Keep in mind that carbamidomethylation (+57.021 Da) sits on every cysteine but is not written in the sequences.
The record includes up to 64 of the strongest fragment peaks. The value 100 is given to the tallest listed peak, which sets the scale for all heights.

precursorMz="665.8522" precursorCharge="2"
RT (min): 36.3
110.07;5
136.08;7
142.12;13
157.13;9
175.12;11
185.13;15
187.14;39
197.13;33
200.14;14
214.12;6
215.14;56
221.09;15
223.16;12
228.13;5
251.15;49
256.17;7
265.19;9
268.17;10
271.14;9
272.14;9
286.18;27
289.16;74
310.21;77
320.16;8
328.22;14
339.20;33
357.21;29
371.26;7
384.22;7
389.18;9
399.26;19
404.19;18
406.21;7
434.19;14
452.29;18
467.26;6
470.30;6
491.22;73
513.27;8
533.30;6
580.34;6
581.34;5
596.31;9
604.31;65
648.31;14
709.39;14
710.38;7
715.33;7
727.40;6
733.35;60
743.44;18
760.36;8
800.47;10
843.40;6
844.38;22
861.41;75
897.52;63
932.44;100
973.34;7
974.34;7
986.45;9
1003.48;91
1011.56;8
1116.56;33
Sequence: ITIAAQELSDNR
Confidence in the match: very strong, 99%
Elemental formula: C55H95N17O21 | Monoisotopic mass: 1329.6888 Da | Error: +0.8 ppm | Share of listed intensity explained: 74% | Species: Homo sapiens | Order taken from the database: I1-T2
Fragment assignments: 157.13 is internal IA-CO; 175.12 is y1; 185.13 is internal IA; 187.14 is a2; 197.13 is b2-H2O; 215.14 is b2; 256.17 is internal IAA; 268.17 is internal TIA-H2O; 271.14 is internal AAQ; 272.14 is y2-NH3; 286.18 is internal TIA; 289.16 is y2; 310.21 is b3-H2O; 328.22 is b3; 357.21 is internal TIAA; 371.26 is a4; 384.22 is internal IAAQ; 399.26 is b4; 404.19 is y3; 452.29 is b5-H2O; 470.30 is b5; 491.22 is y4; 580.34 is b6-H2O; 604.31 is y5; 709.39 is b7-H2O; 715.33 is y6-H2O; 727.40 is b7; 733.35 is y6; 843.40 is y7-H2O; 844.38 is y7-NH3; 861.41 is y7; 932.44 is y8; 986.45 is y9-NH3; 1003.48 is y9; 1116.56 is y10

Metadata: Sampled organism(s): Homo sapiens. MS2 fragmentation method: HCD.